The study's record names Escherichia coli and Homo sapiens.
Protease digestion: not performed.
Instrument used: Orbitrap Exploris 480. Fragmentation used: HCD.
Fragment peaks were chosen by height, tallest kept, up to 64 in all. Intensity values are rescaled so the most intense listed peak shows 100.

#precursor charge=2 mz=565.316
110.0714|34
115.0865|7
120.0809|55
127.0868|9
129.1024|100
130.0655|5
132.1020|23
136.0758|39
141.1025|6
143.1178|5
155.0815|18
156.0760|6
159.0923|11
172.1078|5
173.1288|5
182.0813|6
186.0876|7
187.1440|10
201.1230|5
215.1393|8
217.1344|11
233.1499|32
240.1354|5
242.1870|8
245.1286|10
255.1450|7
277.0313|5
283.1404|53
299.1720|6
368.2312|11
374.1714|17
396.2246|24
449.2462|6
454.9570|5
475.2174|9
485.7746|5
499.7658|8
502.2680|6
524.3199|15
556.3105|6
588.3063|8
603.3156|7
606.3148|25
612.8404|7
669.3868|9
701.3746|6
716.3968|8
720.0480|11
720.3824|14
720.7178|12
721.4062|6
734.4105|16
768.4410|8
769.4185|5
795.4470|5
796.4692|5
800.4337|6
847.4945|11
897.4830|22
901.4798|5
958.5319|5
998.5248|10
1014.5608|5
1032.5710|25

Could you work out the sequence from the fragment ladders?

Precursor neutral mass is 1128.617 Da (m/z 565.316, charge state 2+).

The y series is read from the C-terminus and starts from water plus a proton (19.018):
y1 132.1020: +113.0842 = L/I
y2 233.1499: +101.0479 = T
y? 606.3148: +373.1649 = residues left unassigned
y? 734.4105: +128.0957 = K
y? 847.4945: +113.0840 = L/I
y? 1032.5710: +185.0765 = a gap that may be A + N, or G + Q (this step gives no order)
Last y ion to MH+: 97.05 = P

The b ladder begins at 1.007 (a proton) and is read from the N-terminus:
b2 155.0815: +154.0742 = a gap that may be G + P (this step gives no order)
b3 283.1404: +128.0589 = Q
b4 396.2246: +113.0842 = L/I
b5 524.3199: +128.0953 = K
b7 768.4410: +244.1211 = a gap that may be F + P, or L/I + M (this step gives no order)
b8 897.4830: +129.0420 = E
b9 998.5248: +101.0418 = T
Last b ion to MH+ minus water: 113.09 = L/I

Given the precursor mass, the b ion at 155.0815 and the y ion at 1032.5710 break bonds that are 57.02 apart: G

Result: PGQLK[244.1211 Da]ETL, incomplete where a mass is shown. Leu and Ile weigh the same, so both are written L.

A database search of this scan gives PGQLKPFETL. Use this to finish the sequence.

The gap of 244.1211 is PF, calculated 244.121.
Its calculated mass is 1128.618 Da, and the precursor gives 1128.617.

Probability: 99%
Interpreted peaks:
120.0809: F immonium
283.1404: b(3)+
233.1499: y(2)+
606.3148: y(5)+
1032.5710: y(9)+
396.2246: b(4)+
132.1020: y(1)+
897.4830: b(8)+
155.0815: b(2)+
374.1714: internal PFE
734.4105: y(6)+
524.3199: b(5)+
847.4945: y(7)+
217.1344: internal PF-CO
368.2312: a(4)+
245.1286: internal PF
998.5248: b(9)+
127.0868: a(2)+
475.2174: internal PFET
499.7658: b(9)++
215.1393: y(2)-H2O+
716.3968: y(6)-H2O+
768.4410: b(7)+
588.3063: y(5)-H2O+
242.1870: internal LK
255.1450: a(3)+
186.0876: internal GQ
299.1720: internal GQL
556.3105: precursor-H2O++
502.2680: internal KPFE
449.2462: b(8)++
958.5319: y(8)-NH3+
1014.5608: y(9)-H2O+